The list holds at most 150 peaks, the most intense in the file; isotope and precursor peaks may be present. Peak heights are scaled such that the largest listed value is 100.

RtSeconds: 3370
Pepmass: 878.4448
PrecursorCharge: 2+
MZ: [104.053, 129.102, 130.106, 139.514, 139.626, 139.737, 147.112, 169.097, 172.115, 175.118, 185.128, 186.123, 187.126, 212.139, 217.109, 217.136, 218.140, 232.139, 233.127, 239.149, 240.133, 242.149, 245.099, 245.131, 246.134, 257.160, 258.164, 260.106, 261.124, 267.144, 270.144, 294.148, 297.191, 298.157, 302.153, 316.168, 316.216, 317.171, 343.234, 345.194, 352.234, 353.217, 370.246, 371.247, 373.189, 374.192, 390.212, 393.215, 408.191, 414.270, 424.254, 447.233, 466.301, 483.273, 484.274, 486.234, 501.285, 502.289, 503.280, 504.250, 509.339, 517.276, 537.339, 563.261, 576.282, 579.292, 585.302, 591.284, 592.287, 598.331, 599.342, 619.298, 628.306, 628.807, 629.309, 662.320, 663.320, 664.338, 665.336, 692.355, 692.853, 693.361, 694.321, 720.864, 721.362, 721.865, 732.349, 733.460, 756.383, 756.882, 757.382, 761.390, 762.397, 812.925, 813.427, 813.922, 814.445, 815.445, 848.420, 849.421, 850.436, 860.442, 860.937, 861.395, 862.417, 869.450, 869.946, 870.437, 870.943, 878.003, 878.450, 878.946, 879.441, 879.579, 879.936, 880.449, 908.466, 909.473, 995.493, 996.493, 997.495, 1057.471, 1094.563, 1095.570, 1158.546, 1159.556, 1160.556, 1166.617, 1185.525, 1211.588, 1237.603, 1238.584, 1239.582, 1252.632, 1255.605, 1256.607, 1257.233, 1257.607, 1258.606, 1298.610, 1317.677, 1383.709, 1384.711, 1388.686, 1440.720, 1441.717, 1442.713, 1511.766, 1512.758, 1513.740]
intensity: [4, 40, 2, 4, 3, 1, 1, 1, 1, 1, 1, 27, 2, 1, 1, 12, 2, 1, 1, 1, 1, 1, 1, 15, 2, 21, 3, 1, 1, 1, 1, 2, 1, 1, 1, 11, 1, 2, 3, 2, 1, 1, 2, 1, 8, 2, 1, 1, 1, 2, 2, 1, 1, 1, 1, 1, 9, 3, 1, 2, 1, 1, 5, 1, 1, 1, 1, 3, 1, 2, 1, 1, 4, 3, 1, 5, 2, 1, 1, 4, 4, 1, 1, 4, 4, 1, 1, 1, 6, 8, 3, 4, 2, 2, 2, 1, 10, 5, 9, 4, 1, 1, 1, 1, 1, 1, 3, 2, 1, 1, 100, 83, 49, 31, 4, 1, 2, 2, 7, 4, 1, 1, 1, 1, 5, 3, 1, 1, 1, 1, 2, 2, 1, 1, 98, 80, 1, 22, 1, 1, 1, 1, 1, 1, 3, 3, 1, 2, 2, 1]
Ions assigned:
m/z 175.118: y1 +R
m/z 232.139: y2 +G
m/z 390.212: y4 +GT
m/z 447.233: y5 +G
m/z 504.250: y6 +G
m/z 591.284: y7 +S
m/z 662.320: y8 +A
m/z 848.420: y10 +SV
m/z 1158.546: y12 +YF
m/z 1255.605: y13 +P
m/z 628.306: y13²⁺
m/z 1383.709: y14 +K
m/z 692.355: y14²⁺
m/z 1440.720: y15 +G
m/z 720.864: y15²⁺
m/z 1511.766: y16 +A
m/z 756.383: y16²⁺
m/z 812.925: y17²⁺ +L
m/z 245.131: b2 +ML
m/z 316.168: b3 +A
m/z 373.189: b4 +G
m/z 501.285: b5 +K
m/z 598.331: b6 +P
m/z 908.466: b8 +YF
m/z 995.493: b9 +S
m/z 1094.563: b10 +V
m/z 1252.632: b12 +AS
m/z 1237.603: y13-H2O
m/z 1238.584: y13-NH3
m/z 619.298: y13-H2O²⁺
m/z 298.157: b3-H2O
m/z 483.273: b5-H2O
m/z 217.136: a2
m/z 345.194: a4
m/z 878.450: precursor²⁺
m/z 185.128: int LA
m/z 186.123: int GK
m/z 233.127: int PY-CO
m/z 242.149: int LAG
m/z 257.160: int AGK
m/z 261.124: int PY
m/z 370.246: int LAGK
m/z 408.191: int PYF
m/z 104.053: Imm-M
m/z 187.126: int GK+i
m/z 218.140: a2+i
m/z 246.134: b2+i
m/z 258.164: int AGK+i
m/z 317.171: b3+i
m/z 371.247: int LAGK+i
m/z 374.192: b4+i
m/z 484.274: b5-H2O+i
m/z 502.289: b5+i
m/z 592.287: y7+i
m/z 628.807: y13²⁺+i
m/z 629.309: y13²⁺+2i
m/z 663.320: y8+i
m/z 692.853: y14²⁺+i
m/z 693.361: y14²⁺+2i
m/z 721.362: y15²⁺+i
m/z 721.865: y15²⁺+2i
m/z 756.882: y16²⁺+i
m/z 757.382: y16²⁺+2i
m/z 813.427: y17²⁺+i
m/z 813.922: y17²⁺+2i
m/z 849.421: y10+i
m/z 878.946: precursor²⁺+i
m/z 879.441: precursor²⁺+2i
m/z 879.936: precursor²⁺+3i
m/z 909.473: b8+i
m/z 996.493: b9+i
m/z 997.495: b9+2i
m/z 1095.570: b10+i
m/z 1159.556: y12+i
m/z 1160.556: y12+2i
m/z 1239.582: y13-NH3+i
m/z 1256.607: y13+i
m/z 1257.607: y13+2i
m/z 1258.606: y13+3i
m/z 1384.711: y14+i
m/z 1441.717: y15+i
m/z 1442.713: y15+2i
m/z 1512.758: y16+i
Best match: MLAGKPYFSVASGGGTGR
Confidence in the match: 99%
Modified residues: none; Calculated mass: 1754.8774 Da; Backbone bonds with an ion: 15 of 17; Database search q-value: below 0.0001; Observed mass: 1754.875 Da; Order taken from the database: Y7-F8, G15-T16

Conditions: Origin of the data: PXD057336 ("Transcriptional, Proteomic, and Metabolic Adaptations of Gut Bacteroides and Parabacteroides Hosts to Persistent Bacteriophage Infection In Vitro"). The peptides result from digestion with trypsin. The measurements used Orbitrap Exploris 480 as the mass spectrometer and HCD for fragmentation.